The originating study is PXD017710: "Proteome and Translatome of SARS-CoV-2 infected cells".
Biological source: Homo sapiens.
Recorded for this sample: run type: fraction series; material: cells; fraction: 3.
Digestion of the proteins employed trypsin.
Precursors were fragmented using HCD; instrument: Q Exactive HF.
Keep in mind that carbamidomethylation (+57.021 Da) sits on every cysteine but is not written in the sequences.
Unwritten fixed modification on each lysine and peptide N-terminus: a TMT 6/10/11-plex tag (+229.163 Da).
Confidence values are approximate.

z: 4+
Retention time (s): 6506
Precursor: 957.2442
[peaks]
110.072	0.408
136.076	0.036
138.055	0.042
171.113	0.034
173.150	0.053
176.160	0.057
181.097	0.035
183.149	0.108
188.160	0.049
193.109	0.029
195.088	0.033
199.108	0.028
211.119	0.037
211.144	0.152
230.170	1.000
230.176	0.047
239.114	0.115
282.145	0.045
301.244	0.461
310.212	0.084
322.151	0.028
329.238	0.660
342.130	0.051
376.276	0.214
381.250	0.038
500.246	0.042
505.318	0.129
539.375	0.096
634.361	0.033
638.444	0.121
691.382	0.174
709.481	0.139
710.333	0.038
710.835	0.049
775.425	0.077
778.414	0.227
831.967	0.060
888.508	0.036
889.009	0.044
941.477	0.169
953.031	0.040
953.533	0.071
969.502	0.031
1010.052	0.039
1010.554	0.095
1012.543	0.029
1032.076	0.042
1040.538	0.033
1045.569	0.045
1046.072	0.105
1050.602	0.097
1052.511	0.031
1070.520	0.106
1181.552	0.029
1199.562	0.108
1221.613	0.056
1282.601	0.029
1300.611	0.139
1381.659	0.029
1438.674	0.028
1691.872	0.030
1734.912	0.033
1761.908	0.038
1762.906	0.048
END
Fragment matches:
  376.276 y1+
  505.318 y2+
  634.361 y3+
  691.382 y4+
  778.414 y5+
  941.477 y6+
  1070.520 y7+
  1199.562 y8+
  1300.611 y9+
  329.238 b1+
  539.375 b3+
  638.444 b4+
  709.481 b5+
  1050.602 b8+
  775.425 b12++
  831.967 b13++
  888.508 b14++
  953.031 b15++
  1010.052 b16++
  1045.569 b17++
  1052.511 y7-H2O+
  1181.552 y8-H2O+
  1282.601 y9-H2O+
  710.333 y10-H2O++
  301.244 a1+
  171.113 int. VA
  181.097 int. PT-H2O
  183.149 int. PL-CO
  199.108 int. PT
  211.119 int. TH-CO
  211.144 int. PL
  239.114 int. TH
  310.212 int. PLV
  342.130 int. PED
  381.250 int. PLVA
  500.246 int. DLRD
  110.072 immonium H
  136.076 immonium Y
  230.170 intact tag
  710.835 y10-H2O++ iso1
  889.009 b14++ iso1
  953.533 b15++ iso1
  1046.072 b17++ iso1
Call: VPLVAPEDLRDDIIENAPTTHTEEYSGEEK
Assignment confidence: confident, 99%
Lower-ranked matches: none found
PTMs: only the fixed ones | Theoretical neutral mass: 3824.9362 Da | Precursor mass error: +3.0 ppm | Intensity explained: 87% | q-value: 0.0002 | Protein: Protein arginine N-methyltransferase 5 (PRMT5, O14744) | Position in protein: 155-184 | Taxon: Homo sapiens | Observed mass: 3824.948 Da | Residues the ladder does not order: P2-L3, P6-D8, L9-D12, P18-H21